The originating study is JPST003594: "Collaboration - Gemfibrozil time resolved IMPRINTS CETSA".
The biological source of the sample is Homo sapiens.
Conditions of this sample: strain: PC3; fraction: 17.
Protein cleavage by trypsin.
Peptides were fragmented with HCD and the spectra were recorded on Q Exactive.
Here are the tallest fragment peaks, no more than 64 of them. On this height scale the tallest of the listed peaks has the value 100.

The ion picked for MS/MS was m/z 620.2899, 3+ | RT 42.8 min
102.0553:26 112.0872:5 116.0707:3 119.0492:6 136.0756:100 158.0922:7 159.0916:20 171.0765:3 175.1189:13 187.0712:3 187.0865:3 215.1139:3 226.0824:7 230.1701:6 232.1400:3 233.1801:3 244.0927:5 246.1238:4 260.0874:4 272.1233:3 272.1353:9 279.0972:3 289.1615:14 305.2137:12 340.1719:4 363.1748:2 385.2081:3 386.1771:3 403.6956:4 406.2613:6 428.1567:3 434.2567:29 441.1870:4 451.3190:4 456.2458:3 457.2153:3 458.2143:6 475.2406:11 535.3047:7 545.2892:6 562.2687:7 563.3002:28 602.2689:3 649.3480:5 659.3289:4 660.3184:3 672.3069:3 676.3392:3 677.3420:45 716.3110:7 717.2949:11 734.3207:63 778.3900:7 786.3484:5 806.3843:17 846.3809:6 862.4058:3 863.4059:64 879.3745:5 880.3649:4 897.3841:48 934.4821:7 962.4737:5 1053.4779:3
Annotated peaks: 175.12 is y1 +R | 232.14 is y2 +G | 289.16 is y3 +G | 475.24 is y4 +W | 562.27 is y5 +S | 734.32 is y7 +N[Deamidated]G | 897.38 is y8 +Y | 1053.48 is y10 +GV | 434.26 is b1 +[TMTpro]-E | 563.30 is b2 +E | 677.34 is b3 +N | 806.38 is b4 +E | 863.41 is b5 +G | 962.47 is b6 +V | 158.09 is y1-NH3 | 215.11 is y2-NH3 | 272.14 is y3-NH3 | 458.21 is y4-NH3 | 602.27 is y6-NH3 | 716.31 is y7-H2O | 717.29 is y7-NH3 | 879.37 is y8-H2O | 880.36 is y8-NH3 | 545.29 is b2-H2O | 659.33 is b3-H2O | 660.32 is b3-NH3 | 846.38 is b5-NH3 | 406.26 is a1 | 535.30 is a2 | 649.35 is a3 | 778.39 is a4 | 934.48 is a6 | 187.07 is int EG | 226.08 is int EN-H2O | 244.09 is int EN | 260.09 is int N[Deamidated]GS | 279.10 is int YN[Deamidated] | 102.06 is imm. E | 112.09 is imm. R-NH3 | 136.08 is imm. Y | 159.09 is imm. W | 305.21 is whole tag
Potential peptides:
  [TMTpro]-EENEGVYN[Deamidated]GSWGGR | very likely
Formula: C73[13C]7H116N20[15N]2O29
Precursor mass error: +1.3 ppm
Share of listed intensity explained: 89%
Source protein: Alpha-aminoadipic semialdehyde dehydrogenase (ALDH7A1, P49419)
Residues: 49-62
Protein's organism: Homo sapiens
Residues whose order the peaks leave open: N8-G9